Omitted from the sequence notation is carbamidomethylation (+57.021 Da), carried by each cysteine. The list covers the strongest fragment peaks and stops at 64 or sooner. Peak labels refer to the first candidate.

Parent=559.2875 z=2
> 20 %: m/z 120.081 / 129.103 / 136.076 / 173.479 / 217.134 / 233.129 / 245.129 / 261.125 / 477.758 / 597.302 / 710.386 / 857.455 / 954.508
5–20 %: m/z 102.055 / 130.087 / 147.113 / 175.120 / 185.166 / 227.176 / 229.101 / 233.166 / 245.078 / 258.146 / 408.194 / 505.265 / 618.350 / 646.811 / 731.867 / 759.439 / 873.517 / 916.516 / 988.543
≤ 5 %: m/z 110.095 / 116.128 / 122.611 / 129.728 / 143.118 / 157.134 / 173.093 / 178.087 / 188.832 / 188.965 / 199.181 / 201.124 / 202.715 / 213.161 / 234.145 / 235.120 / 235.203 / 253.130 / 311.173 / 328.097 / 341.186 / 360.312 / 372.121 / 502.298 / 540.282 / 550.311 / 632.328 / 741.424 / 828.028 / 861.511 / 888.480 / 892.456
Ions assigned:
- 175.120: y1 +R
- 540.282: y4 +TTY
- 597.302: y5 +G
- 710.386: y6 +I
- 857.455: y7 +F
- 954.508: y8 +P
- 477.758: y8 2+
- 261.125: b2 +YP
- 408.194: b3 +F
- 233.129: a2
- 217.134: PF-CO internal
- 245.129: PF internal
- 120.081: imm F
- 136.076: imm Y
Peptide call: YPFIGTTYR
Match probability: 0.99
Modifications: none | Formula: C54H76N12O14 | Precursor mass error: +0.0 ppm | Explained intensity: 57% | Backbone bonds with an ion: 6 of 8 | From protein: Formate dehydrogenase, alpha subunit, selenocysteine-containing (fdnG-1, Q72EJ1) | Protein's organism: Nitratidesulfovibrio vulgaris | Neutral mass: 1116.560 Da | Residues whose order the peaks leave open: T6-Y8

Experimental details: The biological material was derived from Nitratidesulfovibrio vulgaris str. Hildenborough. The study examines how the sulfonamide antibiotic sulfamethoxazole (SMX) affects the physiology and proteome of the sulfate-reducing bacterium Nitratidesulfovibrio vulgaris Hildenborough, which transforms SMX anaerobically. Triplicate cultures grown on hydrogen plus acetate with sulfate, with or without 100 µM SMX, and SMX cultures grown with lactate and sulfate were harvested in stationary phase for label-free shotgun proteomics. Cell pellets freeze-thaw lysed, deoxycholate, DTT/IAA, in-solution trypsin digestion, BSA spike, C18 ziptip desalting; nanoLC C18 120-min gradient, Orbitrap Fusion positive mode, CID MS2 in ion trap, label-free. Digestion: trypsin. Note that the data were acquired on Orbitrap Fusion with HCD fragmentation.